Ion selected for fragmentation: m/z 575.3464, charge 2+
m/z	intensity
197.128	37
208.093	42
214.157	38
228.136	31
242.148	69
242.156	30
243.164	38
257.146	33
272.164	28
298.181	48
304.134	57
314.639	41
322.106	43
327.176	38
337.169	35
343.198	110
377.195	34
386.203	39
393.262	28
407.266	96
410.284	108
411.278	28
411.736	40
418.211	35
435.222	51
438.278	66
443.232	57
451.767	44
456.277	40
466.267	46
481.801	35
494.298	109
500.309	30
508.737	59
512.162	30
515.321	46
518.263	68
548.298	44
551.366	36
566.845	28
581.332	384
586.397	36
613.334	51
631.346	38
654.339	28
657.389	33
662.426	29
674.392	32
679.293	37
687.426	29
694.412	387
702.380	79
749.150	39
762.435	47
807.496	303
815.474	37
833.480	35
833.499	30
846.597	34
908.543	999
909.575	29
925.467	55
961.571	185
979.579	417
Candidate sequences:
  (cam)-IATLISSFLK (good, 85%)
Elemental formula: C54H92N12O15
Precursor error: -2.0 ppm
Matched intensity: 63%
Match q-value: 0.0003
Taxon: Homo sapiens
Precursor neutral mass: 1148.678 Da
Marked peaks:
197.128	37	?
208.093	42	?
214.157	38	a2
228.136	31	?
242.148	69	b2
242.156	30	?
243.164	38	?
257.146	33	?
272.164	28	?
298.181	48	?
304.134	57	?
314.639	41	?
322.106	43	?
327.176	38	?
337.169	35	?
343.198	110	b3
377.195	34	?
386.203	39	?
393.262	28	?
407.266	96	y3
410.284	108	?
411.278	28	?
411.736	40	?
418.211	35	?
435.222	51	internal ISSF
438.278	66	b4-H2O
443.232	57	?
451.767	44	?
456.277	40	b4
466.267	46	?
481.801	35	?
494.298	109	y4
500.309	30	?
508.737	59	?
512.162	30	?
515.321	46	?
518.263	68	?
548.298	44	?
551.366	36	b5-H2O
566.845	28	precursor-NH3++
581.332	384	y5
586.397	36	?
613.334	51	?
631.346	38	?
654.339	28	?
657.389	33	?
662.426	29	?
674.392	32	?
679.293	37	?
687.426	29	?
694.412	387	y6
702.380	79	?
749.150	39	?
762.435	47	?
807.496	303	y7
815.474	37	?
833.480	35	?
833.499	30	?
846.597	34	?
908.543	999	y8
909.575	29	?
925.467	55	?
961.571	185	y9-H2O
979.579	417	y9

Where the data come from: The sample comes from Homo sapiens. Sample details: strain: FreeStyle 293-F; material: cells; treatment: glucagon (1-29); dose: 1 µM; time: 10 min. The protein sample was treated with trypsin for digestion.